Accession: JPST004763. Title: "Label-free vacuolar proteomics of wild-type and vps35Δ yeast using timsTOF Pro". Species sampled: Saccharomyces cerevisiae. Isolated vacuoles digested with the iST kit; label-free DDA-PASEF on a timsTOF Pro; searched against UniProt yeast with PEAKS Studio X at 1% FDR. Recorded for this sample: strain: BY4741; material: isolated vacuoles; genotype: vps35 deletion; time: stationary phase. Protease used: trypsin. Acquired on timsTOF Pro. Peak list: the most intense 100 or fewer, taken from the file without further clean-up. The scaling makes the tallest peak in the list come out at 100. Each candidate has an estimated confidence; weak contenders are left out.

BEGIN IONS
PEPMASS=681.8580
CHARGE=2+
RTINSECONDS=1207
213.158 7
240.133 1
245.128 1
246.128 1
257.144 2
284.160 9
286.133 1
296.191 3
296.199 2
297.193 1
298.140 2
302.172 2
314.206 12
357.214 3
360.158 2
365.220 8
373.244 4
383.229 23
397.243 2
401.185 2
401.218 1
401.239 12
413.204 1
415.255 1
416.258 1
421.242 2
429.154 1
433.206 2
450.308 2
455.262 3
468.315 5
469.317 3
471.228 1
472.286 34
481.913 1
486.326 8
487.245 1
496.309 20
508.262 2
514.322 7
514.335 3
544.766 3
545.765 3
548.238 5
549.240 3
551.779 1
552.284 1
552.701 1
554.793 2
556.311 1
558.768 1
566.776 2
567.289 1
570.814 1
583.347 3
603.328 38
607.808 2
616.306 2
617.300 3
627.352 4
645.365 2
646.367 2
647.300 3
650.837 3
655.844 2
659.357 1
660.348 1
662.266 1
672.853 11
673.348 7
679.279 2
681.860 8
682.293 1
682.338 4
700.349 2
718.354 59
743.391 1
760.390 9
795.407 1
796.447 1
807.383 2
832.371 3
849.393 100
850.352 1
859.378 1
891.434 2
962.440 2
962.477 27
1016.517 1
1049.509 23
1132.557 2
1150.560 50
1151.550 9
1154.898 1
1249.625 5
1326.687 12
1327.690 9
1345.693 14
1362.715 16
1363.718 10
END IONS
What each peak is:
| m/z | ion |
|---|---|
| 472.29 | y_4 |
| 603.33 | y_5 +M |
| 718.35 | y_6 +D |
| 849.39 | y_7 +M |
| 962.48 | y_8 +I |
| 1049.51 | y_9 +S |
| 1150.56 | y_10 +T |
| 1249.63 | y_11 +V |
| 213.16 | b_2 +LV |
| 314.21 | b_3 +T |
| 401.24 | b_4 +S |
| 514.32 | b_5 +I |
| 645.37 | b_6 +M |
| 760.39 | b_7 +D |
| 891.43 | b_8 +M |
| 455.26 | y_4-NH3 |
| 700.35 | y_6-H2O |
| 832.37 | y_7-NH3 |
| 1132.56 | y_10-H2O |
| 566.78 | y_10-H2O++ |
| 616.31 | y_11-H2O++ |
| 296.20 | b_3-H2O |
| 383.23 | b_4-H2O |
| 496.31 | b_5-H2O |
| 627.35 | b_6-H2O |
| 373.24 | a_4 |
| 486.33 | a_5 |
| 672.85 | precursor-H2O++ |
| 681.86 | precursor++ |
| 1362.72 | precursor |
| 284.16 | int(TSI-H2O) |
| 302.17 | int(TSI) |
| 360.16 | int(IMD) |
| 1363.72 | precursor iso1 |
Possible identities:
1. LVTSIMDMPISR - 0.99
Modifications: none
Molecular formula: C58H103N15O18S2
Monoisotopic mass: 1361.7047 Da
Error: -2.4 ppm
Matched intensity: 75%
Cleavages seen: 8 of 11
Source protein: Sorting nexin MVP1 (MVP1, P40959)
Species: Saccharomyces cerevisiae
Observed mass: 1361.701 Da
Residues whose order the peaks leave open: P9-R12